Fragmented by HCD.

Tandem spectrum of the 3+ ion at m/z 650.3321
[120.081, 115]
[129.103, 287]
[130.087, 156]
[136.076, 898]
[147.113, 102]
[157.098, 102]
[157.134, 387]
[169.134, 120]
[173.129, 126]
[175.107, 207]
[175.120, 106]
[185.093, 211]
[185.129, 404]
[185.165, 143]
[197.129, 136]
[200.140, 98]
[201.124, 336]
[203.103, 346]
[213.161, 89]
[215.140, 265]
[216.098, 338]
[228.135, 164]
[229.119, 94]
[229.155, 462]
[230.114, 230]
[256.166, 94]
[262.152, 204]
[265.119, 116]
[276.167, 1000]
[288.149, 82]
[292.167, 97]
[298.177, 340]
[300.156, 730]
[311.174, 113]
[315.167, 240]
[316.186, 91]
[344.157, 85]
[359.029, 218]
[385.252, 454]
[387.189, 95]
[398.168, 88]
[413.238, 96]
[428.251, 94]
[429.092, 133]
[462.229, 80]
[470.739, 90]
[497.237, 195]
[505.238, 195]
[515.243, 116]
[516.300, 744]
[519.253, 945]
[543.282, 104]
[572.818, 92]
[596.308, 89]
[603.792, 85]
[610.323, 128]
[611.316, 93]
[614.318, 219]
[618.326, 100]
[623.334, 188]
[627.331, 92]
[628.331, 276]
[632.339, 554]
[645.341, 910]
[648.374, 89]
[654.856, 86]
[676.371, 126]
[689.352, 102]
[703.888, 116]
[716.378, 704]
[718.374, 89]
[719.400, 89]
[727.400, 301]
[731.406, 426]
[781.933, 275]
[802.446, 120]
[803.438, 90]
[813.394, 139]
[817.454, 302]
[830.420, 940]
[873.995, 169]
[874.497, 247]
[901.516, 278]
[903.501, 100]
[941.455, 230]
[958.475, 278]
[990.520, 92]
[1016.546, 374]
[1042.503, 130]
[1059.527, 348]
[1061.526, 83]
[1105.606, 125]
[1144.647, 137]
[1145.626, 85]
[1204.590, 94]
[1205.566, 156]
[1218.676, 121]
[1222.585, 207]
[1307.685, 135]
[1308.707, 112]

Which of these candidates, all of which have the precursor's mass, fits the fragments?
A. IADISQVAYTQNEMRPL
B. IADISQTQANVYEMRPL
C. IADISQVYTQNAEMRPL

Answer: C
Matching the b and y ions to the spectrum gives 10 for A, 9 for B and 14 for C.

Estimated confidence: 0.99
Ion assignments:
m/z 136.08: immonium Y
m/z 157.13: a2
m/z 173.13: internal-IS-CO
m/z 185.13: b2
m/z 200.14: internal-QV-CO
m/z 201.12: internal-IS
m/z 216.10: internal-SQ
m/z 228.14: internal-QV
m/z 229.12: internal-DI
m/z 229.16: y2
m/z 230.11: internal-TQ
m/z 265.12: internal-YT
m/z 288.15: internal-MR
m/z 300.16: b3
m/z 315.17: internal-SQV
m/z 344.16: internal-TQN
m/z 385.25: y3
m/z 387.19: internal-ADIS
m/z 413.24: b4
m/z 428.25: internal-ISQV
m/z 470.74: y8-H2O 2+
m/z 516.30: y4
m/z 610.32: b6-H2O
m/z 627.33: y5-H2O
m/z 628.33: b6
m/z 645.34: y5
m/z 716.38: y6
m/z 727.40: b7
m/z 813.39: y7-NH3
m/z 830.42: y7
m/z 941.46: y8-NH3
m/z 958.48: y8
m/z 1042.50: y9-NH3
m/z 1059.53: y9
m/z 1204.59: y10-H2O
m/z 1205.57: y10-NH3
m/z 1222.59: y10